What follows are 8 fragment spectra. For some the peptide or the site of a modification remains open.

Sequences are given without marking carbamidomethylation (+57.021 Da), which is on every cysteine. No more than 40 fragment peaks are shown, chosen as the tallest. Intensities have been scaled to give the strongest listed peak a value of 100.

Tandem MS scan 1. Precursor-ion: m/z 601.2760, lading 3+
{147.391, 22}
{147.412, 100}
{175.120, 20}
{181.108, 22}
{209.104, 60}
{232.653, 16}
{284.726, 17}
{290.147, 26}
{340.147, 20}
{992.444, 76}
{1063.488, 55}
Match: no reliable match

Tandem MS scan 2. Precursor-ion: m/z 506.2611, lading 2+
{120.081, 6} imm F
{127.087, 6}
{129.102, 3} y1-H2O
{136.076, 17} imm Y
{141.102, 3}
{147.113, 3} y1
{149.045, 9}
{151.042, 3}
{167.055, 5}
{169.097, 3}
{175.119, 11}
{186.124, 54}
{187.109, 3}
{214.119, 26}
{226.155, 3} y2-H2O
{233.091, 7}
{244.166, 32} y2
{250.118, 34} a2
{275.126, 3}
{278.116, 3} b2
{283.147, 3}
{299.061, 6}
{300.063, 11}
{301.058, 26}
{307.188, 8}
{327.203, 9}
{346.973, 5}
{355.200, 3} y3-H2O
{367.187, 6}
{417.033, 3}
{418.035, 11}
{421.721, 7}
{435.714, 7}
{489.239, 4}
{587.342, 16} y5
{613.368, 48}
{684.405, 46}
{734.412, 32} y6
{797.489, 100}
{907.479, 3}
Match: NYFTLEPK
Confidence: 70%
Other contenders: none in contention

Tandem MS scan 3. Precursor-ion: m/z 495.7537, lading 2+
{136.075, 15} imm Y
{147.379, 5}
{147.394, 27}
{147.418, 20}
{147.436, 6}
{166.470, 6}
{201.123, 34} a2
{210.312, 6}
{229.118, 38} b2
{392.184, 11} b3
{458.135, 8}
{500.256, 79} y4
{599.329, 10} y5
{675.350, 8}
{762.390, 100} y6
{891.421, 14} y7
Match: VEYVPNNR
Confidence: 90%
Other contenders: none in contention
Modified residues: none

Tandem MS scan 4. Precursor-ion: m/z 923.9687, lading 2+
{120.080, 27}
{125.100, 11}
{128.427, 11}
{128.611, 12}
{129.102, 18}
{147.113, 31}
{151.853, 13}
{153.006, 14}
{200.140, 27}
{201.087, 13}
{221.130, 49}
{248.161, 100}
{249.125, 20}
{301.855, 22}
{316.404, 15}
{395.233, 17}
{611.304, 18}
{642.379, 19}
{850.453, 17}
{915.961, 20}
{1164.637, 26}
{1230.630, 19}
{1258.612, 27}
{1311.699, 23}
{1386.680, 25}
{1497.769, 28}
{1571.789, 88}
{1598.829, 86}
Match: no confident match

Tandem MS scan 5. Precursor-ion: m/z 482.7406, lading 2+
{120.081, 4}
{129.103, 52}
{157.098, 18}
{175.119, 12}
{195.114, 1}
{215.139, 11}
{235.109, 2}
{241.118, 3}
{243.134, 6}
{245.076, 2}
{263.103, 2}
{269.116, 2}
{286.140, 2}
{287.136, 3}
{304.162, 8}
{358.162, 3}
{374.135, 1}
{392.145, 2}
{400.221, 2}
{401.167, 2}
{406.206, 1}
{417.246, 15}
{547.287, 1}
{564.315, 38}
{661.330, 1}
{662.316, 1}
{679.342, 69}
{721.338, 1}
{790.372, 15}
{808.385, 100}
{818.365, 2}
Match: no reliable match

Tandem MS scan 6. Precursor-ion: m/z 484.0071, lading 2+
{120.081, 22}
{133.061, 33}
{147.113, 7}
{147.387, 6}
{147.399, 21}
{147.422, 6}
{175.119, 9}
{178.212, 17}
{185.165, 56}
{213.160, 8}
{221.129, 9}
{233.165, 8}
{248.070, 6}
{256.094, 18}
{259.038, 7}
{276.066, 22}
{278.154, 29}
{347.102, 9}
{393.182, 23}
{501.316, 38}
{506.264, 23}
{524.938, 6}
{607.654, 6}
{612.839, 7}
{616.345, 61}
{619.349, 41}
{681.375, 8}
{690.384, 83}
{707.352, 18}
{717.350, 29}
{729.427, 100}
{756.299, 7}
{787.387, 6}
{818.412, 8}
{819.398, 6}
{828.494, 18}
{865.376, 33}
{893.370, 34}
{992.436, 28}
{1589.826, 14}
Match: unassigned

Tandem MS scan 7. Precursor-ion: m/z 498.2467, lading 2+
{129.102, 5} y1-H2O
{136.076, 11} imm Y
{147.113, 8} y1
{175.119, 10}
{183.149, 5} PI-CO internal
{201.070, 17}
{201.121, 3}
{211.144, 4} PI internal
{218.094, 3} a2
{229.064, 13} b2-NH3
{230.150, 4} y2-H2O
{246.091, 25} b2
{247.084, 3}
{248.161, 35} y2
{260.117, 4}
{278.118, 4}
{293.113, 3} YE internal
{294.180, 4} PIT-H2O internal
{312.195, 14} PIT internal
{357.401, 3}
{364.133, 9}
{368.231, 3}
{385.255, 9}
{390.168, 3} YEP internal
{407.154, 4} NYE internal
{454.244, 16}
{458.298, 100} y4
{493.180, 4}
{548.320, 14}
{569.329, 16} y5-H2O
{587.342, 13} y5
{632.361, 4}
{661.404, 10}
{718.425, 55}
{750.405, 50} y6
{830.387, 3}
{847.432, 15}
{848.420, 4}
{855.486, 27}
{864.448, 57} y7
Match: MNYEPITK
Confidence: 99%
Other contenders: none in contention
Modified residues: none

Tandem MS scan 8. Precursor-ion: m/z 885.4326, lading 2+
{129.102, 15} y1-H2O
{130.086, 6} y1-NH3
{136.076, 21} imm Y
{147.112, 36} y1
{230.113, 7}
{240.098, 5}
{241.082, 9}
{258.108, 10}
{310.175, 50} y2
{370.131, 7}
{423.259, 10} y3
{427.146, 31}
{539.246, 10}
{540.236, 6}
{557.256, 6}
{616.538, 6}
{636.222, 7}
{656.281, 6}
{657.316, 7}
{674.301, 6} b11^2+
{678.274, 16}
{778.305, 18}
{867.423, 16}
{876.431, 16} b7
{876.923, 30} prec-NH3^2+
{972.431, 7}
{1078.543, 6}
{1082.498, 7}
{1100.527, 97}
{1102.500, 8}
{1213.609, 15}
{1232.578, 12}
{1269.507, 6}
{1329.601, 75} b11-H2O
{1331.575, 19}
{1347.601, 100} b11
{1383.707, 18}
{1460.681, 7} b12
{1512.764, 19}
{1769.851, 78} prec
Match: M(ox)SRELRSNDQNIYK
Confidence: 55%
Other contenders: none in contention

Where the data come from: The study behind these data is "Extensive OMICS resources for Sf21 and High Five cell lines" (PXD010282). The study's record names Spodoptera frugiperda and Trichoplusia ni. Enzymatic digestion was performed using trypsin. The software merged each recognised isotope cluster into one peak at charge 1.